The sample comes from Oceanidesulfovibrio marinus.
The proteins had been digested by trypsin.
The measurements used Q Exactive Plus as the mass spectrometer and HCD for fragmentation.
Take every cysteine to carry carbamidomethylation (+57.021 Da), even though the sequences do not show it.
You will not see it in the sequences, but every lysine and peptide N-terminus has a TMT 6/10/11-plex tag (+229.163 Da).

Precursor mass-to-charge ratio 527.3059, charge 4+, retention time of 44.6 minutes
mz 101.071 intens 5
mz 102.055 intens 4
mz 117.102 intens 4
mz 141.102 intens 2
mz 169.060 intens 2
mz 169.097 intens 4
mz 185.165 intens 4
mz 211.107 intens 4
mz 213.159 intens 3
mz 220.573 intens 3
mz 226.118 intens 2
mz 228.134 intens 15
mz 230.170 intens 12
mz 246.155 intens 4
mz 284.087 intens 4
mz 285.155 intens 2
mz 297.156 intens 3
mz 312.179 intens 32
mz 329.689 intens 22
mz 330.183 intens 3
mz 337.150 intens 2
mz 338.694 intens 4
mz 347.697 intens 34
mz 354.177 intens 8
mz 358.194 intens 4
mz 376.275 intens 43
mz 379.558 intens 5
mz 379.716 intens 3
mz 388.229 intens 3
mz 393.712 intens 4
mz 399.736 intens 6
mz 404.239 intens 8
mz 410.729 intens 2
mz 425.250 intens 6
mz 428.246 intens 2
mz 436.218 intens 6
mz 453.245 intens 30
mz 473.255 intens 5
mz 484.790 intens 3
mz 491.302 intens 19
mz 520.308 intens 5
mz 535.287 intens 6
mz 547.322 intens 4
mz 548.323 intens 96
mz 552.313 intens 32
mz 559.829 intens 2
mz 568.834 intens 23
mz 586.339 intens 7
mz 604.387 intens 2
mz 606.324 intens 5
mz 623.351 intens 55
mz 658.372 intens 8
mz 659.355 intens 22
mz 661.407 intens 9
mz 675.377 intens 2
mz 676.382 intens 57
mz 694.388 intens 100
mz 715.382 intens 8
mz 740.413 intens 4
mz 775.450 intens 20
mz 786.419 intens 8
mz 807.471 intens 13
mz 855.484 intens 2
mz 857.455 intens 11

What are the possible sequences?
ENLEAALPALGHGLDK (confidence 0.99)

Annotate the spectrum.
y1 376.275, y9²⁺ 568.834, y2 491.302, tag ion 230.170, b6 857.455, y4 661.407, b4 715.382, b5 786.419, b3 586.339, y5²⁺ 399.736, b2 473.255, y8²⁺ 520.308, y9³⁺ 379.558, immonium E 102.055, y2²⁺ 246.155, y7²⁺ 484.790, y6²⁺ 428.246, y6 855.484, y9-H2O²⁺ 559.829, y3 604.387